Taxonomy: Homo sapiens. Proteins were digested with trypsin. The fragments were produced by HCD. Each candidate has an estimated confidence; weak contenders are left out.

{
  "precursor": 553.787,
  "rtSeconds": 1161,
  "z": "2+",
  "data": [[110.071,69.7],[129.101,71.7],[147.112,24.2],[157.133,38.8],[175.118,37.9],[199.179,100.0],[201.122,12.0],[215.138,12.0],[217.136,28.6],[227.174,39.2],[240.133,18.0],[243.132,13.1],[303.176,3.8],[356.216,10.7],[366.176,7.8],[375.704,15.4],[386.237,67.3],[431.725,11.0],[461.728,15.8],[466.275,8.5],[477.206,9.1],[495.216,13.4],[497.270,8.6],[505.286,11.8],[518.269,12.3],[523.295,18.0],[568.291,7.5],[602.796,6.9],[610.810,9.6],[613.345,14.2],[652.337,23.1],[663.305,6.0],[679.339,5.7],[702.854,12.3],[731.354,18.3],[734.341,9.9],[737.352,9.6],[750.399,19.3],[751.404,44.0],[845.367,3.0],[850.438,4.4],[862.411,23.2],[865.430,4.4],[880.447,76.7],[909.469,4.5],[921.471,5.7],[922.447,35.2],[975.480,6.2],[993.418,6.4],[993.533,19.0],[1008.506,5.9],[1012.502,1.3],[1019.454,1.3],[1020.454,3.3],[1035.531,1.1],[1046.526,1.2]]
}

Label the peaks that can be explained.
| m/z | ion |
|---|---|
| 175.118 | y1 +R |
| 466.275 | y3 +YK |
| 613.345 | y4 +F |
| 750.399 | y5 +H |
| 375.704 | y5(2+) |
| 865.430 | y6 +D |
| 922.447 | y7 +G |
| 461.728 | y7(2+) |
| 1035.531 | y8 +I |
| 518.269 | y8(2+) |
| 157.133 | a2 |
| 110.071 | H immonium |

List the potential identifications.
AIGDHFYKR (near certain, 99%)

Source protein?
Protein phosphatase 1G (PPM1G, O15355), residues 399 to 407.

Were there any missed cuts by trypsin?
The chain stayed uncut after K8, which makes 1.